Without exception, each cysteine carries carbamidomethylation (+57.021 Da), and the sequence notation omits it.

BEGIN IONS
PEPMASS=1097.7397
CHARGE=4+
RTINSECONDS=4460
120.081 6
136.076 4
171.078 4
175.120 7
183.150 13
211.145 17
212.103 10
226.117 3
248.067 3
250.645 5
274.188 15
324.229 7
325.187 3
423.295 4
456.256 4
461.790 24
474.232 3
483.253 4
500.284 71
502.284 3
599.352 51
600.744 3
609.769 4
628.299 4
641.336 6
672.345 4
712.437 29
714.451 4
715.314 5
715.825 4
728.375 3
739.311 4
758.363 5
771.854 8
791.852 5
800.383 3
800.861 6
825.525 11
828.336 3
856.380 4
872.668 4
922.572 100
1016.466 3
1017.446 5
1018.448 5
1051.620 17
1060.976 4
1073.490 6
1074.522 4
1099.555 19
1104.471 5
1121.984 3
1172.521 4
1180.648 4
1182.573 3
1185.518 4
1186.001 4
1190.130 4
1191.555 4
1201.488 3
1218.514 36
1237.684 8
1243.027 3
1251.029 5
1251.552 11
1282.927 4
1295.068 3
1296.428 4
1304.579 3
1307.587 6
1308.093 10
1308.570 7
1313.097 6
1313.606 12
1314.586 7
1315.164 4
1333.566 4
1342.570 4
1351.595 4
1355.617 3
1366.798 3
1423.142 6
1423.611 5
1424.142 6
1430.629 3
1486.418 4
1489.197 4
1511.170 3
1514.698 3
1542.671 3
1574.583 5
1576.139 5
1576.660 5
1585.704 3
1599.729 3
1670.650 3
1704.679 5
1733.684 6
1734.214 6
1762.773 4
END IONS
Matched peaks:
y1: 175.120
y2: 274.188
y4: 500.284
y4++: 250.645
y5: 599.352
y6: 712.437
y7: 825.525
y8: 922.572
y8++: 461.790
y9: 1051.620
y10: 1180.648
y11: 1237.684
y22++: 1313.097
y24++: 1423.142
b4: 456.256
b6: 641.336
b7: 728.375
b9: 1017.446
b10: 1104.471
b11: 1218.514
b11++: 609.769
b13++: 715.314
b14: 1542.671
b14++: 771.854
b15: 1599.729
b16: 1762.773
b21++: 1185.518
b22++: 1251.029
b23++: 1307.587
y4-NH3: 483.253
y22-NH3++: 1304.579
b11-NH3: 1201.488
b15-NH3++: 791.852
b24-NH3++: 1342.570
a14: 1514.698
int. PL-CO: 183.150
int. PL: 211.145
int. NP: 212.103
int. PLI: 324.229
int. PNL: 325.187
int. PLIV: 423.295
immonium Y: 136.076
b9 isotope: 1018.448
b23++ isotope: 1308.093
y22++ isotope: 1313.606
Sequences that fit:
* VRAEGQSCESNPNLGYPCNHVMLSCCEGEEPLIVPEVR as its M+1 isotope (very low, 35%)
* VRAEGQSCESNPNLGYPCN(deam)HVMLSCCEGEEPLIVPEVR (very low, 35%)
Either deamidation, or the instrument picked a heavier isotope.

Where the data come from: Organism of origin: Mus musculus. Conditions of this sample: material: extracellular matrix deposited by neonatal dermal fibroblasts; genotype: wild type; extract: decellularized matrix, urea solubilized, deglycosylated, Lys-C/trypsin digest. Digestion enzyme: trypsin. The instrument in this experiment was LTQ Orbitrap Velos.